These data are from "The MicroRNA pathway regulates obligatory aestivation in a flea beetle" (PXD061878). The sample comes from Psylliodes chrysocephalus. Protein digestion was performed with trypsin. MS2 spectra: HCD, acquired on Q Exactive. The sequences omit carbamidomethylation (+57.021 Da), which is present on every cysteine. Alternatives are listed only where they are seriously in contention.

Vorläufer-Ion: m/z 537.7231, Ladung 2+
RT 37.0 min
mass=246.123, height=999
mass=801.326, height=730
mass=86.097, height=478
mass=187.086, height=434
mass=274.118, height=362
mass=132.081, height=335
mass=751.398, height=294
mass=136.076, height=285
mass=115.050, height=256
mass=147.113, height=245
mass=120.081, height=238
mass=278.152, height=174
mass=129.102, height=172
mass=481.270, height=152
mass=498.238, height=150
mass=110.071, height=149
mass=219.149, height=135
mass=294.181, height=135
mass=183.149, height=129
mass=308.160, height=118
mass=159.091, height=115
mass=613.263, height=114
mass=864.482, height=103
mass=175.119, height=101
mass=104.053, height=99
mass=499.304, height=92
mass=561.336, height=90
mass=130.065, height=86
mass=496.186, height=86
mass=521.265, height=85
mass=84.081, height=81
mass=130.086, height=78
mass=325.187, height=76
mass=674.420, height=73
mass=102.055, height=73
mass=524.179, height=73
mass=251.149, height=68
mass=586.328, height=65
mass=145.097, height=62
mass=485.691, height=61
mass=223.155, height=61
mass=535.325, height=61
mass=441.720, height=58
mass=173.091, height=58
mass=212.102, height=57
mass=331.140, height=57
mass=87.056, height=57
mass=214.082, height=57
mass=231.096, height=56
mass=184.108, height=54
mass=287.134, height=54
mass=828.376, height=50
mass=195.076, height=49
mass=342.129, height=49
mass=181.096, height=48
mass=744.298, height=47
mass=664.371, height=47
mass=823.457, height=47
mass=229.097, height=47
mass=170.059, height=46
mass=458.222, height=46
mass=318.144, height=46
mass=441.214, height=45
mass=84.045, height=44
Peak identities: y1 +K = 147.113, y2 +M = 278.152, y3 +Y = 441.214, y4 +G = 498.238, y5 +D = 613.263, y6 +M = 744.298, y7 +G = 801.326, b2 +SW = 274.118, b3 +G = 331.140, y1-H2O = 129.102, y1-NH3 = 130.086, y8-NH3++ = 485.691, a2 = 246.123, imm K-NH3 = 84.081, imm M = 104.053, imm Y = 136.076, imm W = 159.091
Top candidate: SWGMDGYMK
Chance of being right: 99%
Modifications: none; Elemental formula: C47H67N11O14S2; Theoretical neutral mass: 1073.4310 Da; Mass error: +0.6 ppm; Share of listed intensity explained: 43%; Measured neutral mass: 1073.432 Da; Order not fixed by the main ion series: S1-W2